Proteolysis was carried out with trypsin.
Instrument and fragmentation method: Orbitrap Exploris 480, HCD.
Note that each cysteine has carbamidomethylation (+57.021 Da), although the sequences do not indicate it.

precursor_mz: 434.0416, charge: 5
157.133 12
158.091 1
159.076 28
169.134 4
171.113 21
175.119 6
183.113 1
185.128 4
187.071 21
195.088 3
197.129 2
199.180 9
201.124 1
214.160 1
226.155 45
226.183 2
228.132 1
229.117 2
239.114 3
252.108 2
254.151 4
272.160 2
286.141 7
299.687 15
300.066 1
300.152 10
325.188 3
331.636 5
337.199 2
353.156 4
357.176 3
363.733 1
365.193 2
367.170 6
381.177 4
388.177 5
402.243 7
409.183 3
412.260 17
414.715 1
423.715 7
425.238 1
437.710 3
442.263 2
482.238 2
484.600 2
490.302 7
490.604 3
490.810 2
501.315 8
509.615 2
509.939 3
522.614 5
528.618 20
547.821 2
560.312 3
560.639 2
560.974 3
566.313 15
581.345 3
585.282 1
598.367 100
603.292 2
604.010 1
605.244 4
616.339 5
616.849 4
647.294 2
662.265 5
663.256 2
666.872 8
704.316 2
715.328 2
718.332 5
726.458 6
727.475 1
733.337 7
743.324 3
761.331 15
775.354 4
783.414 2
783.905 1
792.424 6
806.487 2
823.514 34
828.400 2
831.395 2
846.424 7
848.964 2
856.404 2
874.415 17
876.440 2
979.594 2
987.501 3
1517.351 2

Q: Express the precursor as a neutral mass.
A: (m/z − 1.00728) × 5 = 2165.172 Da.

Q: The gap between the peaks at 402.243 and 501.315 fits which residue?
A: The distance between the peaks is 99.072, which fits the residue mass of valine (V), 99.068.

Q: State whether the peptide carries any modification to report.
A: No reportable modification.

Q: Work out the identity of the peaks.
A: y1 +R (175.119), y3 +QV (402.243), y4 +V (501.315), y5 +P (598.367), y5²⁺ (299.687), y6 +K (726.458), y6²⁺ (363.733), y7 +P (823.514), y7²⁺ (412.260), y9 +GV (979.594), y9²⁺ (490.302), y10²⁺ +D (547.821), y12²⁺ +TH (666.872), y13³⁺ +H (490.604), y14³⁺ +G (509.615), y15²⁺ +G (792.424), y15³⁺ (528.618), y16²⁺ +L (848.964), y16³⁺ (566.313), y17³⁺ +I (604.010), b2 +GL (171.113), b3 +D (286.141), b4 +A (357.176), y1-NH3 (158.091), y5-NH3 (581.345), y7-NH3 (806.487), y15-H2O²⁺ (783.414), y15-NH3²⁺ (783.905), b12-H2O²⁺ (585.282), AI-CO internal (157.133), DA-CO internal (159.076), VP-CO internal (169.134), AI internal (185.128), DA internal (187.071), GH internal (195.088), VP internal (197.129), LD-CO internal (201.124), PK internal (226.155), VQ internal (228.132), LD internal (229.117), HT internal (239.114), GGH internal (252.108), GVP internal (254.151), PVQ internal (325.188), GGHT internal (353.156), LGGH internal (365.193), HDGV internal (409.183)

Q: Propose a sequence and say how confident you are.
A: GLDAILGGHTHDGVPKPVQVR (near certain, 99%)

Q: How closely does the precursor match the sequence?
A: The calculated m/z is 434.0414, so the error is +0.5 ppm.

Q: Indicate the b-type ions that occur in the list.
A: b2, b3 and b4.

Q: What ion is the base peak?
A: You are looking at y5 at m/z 598.367, which corresponds to the last 5 residues (PVQVR), charge 1+.